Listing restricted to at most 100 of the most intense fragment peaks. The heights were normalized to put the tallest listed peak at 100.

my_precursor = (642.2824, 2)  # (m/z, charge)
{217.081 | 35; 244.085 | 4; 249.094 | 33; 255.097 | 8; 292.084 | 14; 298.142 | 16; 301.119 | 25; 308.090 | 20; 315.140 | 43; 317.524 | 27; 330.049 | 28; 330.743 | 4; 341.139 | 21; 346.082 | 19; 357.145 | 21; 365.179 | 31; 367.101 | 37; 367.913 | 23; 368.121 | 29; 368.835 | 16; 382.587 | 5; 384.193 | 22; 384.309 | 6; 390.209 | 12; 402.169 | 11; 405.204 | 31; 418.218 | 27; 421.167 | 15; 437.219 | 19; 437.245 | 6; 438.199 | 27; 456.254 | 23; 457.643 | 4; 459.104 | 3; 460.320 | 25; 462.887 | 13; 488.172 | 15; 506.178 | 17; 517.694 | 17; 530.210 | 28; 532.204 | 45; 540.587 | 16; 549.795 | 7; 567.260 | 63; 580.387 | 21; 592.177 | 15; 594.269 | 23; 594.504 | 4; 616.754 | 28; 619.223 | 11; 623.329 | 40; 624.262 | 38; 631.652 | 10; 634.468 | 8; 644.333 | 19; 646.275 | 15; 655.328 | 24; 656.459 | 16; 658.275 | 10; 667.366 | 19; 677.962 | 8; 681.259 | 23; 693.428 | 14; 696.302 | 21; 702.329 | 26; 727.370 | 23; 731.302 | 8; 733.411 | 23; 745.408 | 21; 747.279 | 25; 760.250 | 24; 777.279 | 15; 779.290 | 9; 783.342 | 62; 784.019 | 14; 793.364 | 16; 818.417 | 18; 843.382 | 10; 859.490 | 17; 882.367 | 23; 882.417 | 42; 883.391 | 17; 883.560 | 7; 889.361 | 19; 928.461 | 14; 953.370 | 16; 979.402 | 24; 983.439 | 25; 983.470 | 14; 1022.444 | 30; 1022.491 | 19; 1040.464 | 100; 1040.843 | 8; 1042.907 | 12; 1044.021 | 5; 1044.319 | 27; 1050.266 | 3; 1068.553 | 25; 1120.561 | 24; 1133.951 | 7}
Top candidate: DQGTVTDMASMK (prob. 99%)
Modifications: none
Molecular formula: C50H86N14O21S2
Theoretical neutral mass: 1282.5533 Da
Mass error: -2.4 ppm
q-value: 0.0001
Observed mass: 1282.550 Da
Order not fixed by the main ion series: D1-Q2, T6-D7, M8-A9, S10-K12
Ions assigned:
mz,ion
365.179,y3
567.260,y5
783.342,y7
882.417,y8
983.439,y9
1040.464,y10
301.119,b3
402.169,b4
418.218,y4-H2O

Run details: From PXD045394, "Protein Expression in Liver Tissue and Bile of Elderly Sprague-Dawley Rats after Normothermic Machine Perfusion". Source organism: Rattus norvegicus. The study asks how donor age affects liver graft quality during normothermic ex vivo machine perfusion. Livers from 3- and 12-month-old rats were either perfused for 6 hours at 37 °C or kept in static cold storage as reference (6 per group). Liver tissue and bile after perfusion were analysed by label-free proteomics. Experimental condition: strain: Sprague-Dawley; material: liver tissue. The sample was digested using trypsin. Tandem mass spectra were obtained on impact II.